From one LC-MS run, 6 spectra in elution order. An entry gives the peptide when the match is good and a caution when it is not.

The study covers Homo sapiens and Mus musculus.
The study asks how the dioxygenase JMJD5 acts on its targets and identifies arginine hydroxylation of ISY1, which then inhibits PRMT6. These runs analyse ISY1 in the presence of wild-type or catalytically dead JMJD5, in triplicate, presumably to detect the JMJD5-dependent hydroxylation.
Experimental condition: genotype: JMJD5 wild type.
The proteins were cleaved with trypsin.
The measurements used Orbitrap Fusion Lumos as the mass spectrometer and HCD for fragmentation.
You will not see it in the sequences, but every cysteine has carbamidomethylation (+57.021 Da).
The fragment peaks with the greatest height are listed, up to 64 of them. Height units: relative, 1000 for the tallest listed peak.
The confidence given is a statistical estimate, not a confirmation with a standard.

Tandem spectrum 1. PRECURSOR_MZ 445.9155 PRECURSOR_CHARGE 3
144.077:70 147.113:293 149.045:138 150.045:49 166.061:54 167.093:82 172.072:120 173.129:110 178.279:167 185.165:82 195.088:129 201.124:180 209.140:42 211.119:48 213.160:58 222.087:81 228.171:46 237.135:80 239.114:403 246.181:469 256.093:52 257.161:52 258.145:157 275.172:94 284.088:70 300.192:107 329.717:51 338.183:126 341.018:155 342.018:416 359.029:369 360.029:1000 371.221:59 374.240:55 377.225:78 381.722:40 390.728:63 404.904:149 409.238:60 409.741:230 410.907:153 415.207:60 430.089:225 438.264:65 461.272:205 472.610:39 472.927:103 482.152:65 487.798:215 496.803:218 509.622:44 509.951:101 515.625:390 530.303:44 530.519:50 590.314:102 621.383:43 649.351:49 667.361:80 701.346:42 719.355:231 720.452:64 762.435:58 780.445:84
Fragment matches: 147.113 (y1+ +K) | 374.240 (y3+ +NL) | 461.272 (y4+ +S) | 649.351 (y6+ +ST) | 762.435 (y7+ +I) | 381.722 (y7++) | 201.124 (b2+ +SL) | 173.129 (a2+)
Call: SLKGGMISTSNLK (confidence 70%); else something unlisted (confidence 30%)

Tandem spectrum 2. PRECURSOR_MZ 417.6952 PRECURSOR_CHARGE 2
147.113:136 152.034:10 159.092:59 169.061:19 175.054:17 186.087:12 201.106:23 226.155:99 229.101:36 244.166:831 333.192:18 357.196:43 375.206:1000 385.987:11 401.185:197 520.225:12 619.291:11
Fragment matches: none made
Call: no confident match

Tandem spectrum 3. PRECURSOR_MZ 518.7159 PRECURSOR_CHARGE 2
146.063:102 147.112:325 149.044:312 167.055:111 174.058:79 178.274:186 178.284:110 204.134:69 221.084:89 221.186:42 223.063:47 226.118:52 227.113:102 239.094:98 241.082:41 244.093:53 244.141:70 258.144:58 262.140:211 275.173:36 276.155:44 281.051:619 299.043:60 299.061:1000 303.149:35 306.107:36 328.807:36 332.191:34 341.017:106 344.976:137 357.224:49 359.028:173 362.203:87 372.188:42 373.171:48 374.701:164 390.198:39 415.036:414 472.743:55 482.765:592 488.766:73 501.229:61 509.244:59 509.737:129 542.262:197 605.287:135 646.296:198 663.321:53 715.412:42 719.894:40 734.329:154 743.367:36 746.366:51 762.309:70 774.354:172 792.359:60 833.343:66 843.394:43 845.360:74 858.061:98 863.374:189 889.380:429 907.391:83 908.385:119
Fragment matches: 147.112 (y1+ +K) | 275.173 (y2+ +Q) | 362.203 (y3+ +S) | 605.287 (y5+ +NE) | 303.149 (y5++) | 734.329 (y6+ +E) | 863.374 (y7+ +E) | 174.058 (b1+ +(ac)-M) | 258.144 (y2-NH3+) | 845.360 (y7-H2O+) | 146.063 (a1+)
Call: (ac)-MEENESQK (confidence 90%)

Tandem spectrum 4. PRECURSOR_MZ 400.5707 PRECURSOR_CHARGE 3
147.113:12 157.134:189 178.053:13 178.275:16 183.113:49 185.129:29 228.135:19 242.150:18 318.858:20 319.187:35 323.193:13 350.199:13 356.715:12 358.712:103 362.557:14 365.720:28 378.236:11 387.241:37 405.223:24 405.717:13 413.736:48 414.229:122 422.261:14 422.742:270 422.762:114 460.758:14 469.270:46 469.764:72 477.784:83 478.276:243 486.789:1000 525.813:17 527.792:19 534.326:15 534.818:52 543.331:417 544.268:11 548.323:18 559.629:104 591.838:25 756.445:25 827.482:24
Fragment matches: 358.712 (y6++) | 422.742 (y7++ +Q) | 486.789 (y8++ +K) | 543.331 (y9++ +L) | 362.557 (y9+++) | 228.135 (b3+ +GGL) | 350.199 (y6-NH3++) | 413.736 (y7-H2O++) | 414.229 (y7-NH3++) | 477.784 (y8-H2O++) | 478.276 (y8-NH3++) | 534.326 (y9-H2O++) | 534.818 (y9-NH3++) | 242.150 (internal-QL)
Call: GGLKQLSARNR (confidence 80%); else something unlisted (confidence 20%)

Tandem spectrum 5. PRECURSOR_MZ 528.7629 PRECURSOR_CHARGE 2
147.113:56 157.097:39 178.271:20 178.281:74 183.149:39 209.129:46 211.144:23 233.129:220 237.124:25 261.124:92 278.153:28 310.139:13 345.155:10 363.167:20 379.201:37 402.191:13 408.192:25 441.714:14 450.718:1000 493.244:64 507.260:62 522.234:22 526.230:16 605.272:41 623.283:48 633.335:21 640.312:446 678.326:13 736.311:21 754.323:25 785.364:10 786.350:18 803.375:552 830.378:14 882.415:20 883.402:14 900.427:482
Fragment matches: none made
Call: no peptide assigned

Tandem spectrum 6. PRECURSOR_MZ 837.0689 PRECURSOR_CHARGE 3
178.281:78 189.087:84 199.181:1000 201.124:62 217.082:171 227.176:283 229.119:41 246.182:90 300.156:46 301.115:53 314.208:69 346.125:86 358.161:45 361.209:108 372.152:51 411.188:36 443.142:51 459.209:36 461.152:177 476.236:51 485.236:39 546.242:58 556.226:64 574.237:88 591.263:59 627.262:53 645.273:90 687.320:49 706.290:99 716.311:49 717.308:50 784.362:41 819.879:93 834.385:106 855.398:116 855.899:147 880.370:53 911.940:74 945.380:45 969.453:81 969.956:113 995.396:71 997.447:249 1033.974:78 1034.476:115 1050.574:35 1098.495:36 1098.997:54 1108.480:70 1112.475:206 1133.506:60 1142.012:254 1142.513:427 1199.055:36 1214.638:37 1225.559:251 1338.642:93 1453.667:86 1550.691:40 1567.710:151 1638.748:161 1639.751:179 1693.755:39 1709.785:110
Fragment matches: none made
Call: unassigned